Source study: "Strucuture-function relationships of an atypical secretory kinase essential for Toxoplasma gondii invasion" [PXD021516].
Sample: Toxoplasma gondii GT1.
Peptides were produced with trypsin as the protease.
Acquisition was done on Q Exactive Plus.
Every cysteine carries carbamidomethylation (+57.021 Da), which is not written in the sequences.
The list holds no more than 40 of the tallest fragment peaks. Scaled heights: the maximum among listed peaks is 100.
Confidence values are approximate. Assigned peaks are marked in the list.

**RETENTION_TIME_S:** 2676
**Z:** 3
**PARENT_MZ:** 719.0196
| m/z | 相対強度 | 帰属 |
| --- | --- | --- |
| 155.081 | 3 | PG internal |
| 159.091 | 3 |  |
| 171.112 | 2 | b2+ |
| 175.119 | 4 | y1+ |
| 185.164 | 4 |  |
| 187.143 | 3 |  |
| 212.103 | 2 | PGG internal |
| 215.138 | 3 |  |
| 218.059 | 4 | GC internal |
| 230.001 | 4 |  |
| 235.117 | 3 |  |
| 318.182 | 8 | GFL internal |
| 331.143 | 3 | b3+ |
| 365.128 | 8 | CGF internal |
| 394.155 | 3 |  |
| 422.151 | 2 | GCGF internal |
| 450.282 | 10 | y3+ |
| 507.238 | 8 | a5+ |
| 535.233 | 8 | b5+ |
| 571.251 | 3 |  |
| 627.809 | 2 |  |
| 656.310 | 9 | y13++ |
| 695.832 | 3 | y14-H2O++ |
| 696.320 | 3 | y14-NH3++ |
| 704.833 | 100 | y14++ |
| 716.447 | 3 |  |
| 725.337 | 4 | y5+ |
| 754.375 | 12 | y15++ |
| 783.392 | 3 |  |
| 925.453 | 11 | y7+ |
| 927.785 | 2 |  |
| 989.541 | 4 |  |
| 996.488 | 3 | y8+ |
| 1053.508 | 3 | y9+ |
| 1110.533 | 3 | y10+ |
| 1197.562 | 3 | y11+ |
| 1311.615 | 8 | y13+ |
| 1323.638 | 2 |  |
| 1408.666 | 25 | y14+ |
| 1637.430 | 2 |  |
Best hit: IGCGFLVPGGSGGASICDKFR
Assignment confidence: 0.99
PTMs: only the fixed ones; Molecular formula: C93H147N27O28S2; Calculated monoisotopic mass: 2154.0350 Da; Precursor error: +0.9 ppm; Intensity explained: 85%; Cleavages seen: 14 of 20; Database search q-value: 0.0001; From protein: Bacterial surface antigen (D15) domain-containing protein (TGGT1_205570, S7UU30); Protein's organism: Toxoplasma gondii; Observed mass: 2154.037 Da